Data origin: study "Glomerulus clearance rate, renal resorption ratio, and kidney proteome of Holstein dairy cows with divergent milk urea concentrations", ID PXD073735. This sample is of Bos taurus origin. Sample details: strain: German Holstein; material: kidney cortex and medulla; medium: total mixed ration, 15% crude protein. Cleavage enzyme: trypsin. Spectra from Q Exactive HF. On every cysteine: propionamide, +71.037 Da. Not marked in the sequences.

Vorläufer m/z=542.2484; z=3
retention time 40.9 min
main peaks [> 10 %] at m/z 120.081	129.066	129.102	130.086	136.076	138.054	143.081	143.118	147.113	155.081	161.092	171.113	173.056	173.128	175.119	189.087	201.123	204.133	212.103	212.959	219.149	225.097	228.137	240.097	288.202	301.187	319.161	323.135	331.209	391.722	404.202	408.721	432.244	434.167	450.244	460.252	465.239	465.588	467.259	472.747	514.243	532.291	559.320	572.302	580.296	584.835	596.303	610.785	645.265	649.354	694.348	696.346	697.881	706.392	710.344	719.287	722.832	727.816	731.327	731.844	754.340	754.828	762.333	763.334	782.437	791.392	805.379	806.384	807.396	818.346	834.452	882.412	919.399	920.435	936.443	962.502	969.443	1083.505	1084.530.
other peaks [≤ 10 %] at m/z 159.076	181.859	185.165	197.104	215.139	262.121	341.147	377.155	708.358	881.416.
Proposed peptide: unknown